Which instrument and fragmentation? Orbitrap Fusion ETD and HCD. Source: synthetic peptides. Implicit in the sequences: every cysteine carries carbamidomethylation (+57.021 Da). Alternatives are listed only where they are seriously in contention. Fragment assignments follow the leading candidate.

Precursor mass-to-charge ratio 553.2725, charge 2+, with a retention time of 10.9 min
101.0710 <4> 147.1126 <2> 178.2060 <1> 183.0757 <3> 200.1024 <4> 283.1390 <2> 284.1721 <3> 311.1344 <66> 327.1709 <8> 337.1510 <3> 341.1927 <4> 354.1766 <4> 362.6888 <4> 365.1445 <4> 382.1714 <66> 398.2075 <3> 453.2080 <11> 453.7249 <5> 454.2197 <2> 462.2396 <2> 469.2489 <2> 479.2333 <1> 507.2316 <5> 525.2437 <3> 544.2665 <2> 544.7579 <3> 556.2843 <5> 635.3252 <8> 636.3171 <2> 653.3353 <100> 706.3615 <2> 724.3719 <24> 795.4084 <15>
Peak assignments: 147.1126 -> y1, 284.1721 -> y2, 341.1927 -> y3, 469.2489 -> y4, 556.2843 -> y5, 653.3353 -> y6, 327.1709 -> y6(2+), 724.3719 -> y7, 362.6888 -> y7(2+), 795.4084 -> y8, 398.2075 -> y8(2+), 462.2396 -> y9(2+), 183.0757 -> b2, 311.1344 -> b3, 382.1714 -> b4, 453.2080 -> b5, 635.3252 -> y6-H2O, 706.3615 -> y7-H2O, 354.1766 -> y7-NH3(2+), 453.7249 -> y9-NH3(2+), 365.1445 -> b4-NH3, 283.1390 -> a3, 544.2665 -> precursor-H2O(2+), 544.7579 -> precursor-NH3(2+), 200.1024 -> internal AQ, 507.2316 -> internal PSQGH, 101.0710 -> imm(Q), 454.2197 -> y9-NH3(2+) M+1
First choice: [-17.0265]-QAQAAPSQGHK, probability 0.99
Modified residues: cyclisation to pyroglutamate on the N-terminus; Molecular formula: C46H72N16O16; Calculated mass: 1104.5312 Da; Error: -0.7 ppm; Matched intensity: 97%; Measured neutral mass: 1104.530 Da; Residues the ladder does not order: Q1-A2